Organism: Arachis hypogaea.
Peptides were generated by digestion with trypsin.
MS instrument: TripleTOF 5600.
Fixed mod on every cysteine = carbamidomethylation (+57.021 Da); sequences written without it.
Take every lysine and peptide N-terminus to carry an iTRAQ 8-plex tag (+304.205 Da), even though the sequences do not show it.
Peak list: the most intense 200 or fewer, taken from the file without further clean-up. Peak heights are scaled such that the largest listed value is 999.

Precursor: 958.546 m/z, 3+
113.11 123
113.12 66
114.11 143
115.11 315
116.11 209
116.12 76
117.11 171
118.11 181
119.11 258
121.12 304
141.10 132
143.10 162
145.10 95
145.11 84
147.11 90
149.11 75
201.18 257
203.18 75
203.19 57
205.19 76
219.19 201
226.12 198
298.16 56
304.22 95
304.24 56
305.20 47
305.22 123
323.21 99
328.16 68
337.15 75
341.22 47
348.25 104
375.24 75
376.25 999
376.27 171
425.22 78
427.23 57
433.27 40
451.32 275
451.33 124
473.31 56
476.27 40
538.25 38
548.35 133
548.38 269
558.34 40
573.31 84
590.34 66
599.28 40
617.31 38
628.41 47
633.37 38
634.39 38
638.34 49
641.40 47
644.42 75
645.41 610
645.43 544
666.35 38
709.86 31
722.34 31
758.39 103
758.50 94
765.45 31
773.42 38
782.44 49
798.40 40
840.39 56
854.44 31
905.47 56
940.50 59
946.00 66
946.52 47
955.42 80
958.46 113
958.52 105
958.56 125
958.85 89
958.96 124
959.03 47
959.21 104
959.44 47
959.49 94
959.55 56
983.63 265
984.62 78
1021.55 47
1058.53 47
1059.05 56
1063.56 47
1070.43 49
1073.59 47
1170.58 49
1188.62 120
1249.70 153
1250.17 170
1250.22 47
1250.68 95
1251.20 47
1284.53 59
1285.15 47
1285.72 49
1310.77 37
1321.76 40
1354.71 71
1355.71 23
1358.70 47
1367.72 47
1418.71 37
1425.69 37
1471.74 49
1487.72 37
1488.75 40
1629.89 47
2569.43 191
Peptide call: APPAPARPAGAQSSPTEPQLPPK
Confidence in the match: 0.90
Modifications: only the fixed ones | Chemical formula: C114[13C]14H209N35[15N]2O37 | Calculated monoisotopic mass: 2872.6020 Da | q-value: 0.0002 | Stretches of unproven order: P3-A4, P5-S14, P15-E17, P18-Q19
Matched peaks: 113.11 is reporter | 113.12 is reporter | 114.11 is reporter | 115.11 is reporter | 116.11 is reporter | 116.12 is reporter | 117.11 is reporter | 118.11 is reporter | 119.11 is reporter | 121.12 is reporter | 226.12 is internal-PAG | 305.22 is cleaved tag | 323.21 is y_3++ | 328.16 is internal-AGAQ | 348.25 is a_1+ | 376.25 is b_1+ | 425.22 is internal-PAGAQ | 451.32 is y_1+ | 473.31 is b_2+ | 548.38 is y_2+ | 558.34 is b_9-H2O++ | 628.41 is y_3-NH3+ | 641.40 is b_4+ | 645.43 is y_3+ | 666.35 is internal-PTEPQL | 758.50 is y_4+ | 773.42 is b_14-H2O++ | 782.44 is b_14++ | 946.00 is b_17++ | 946.52 is y_16-NH3++ | 983.63 is y_6+ | 984.62 is y_6+ isotope | 1249.70 is y_22++ | 1310.77 is y_9+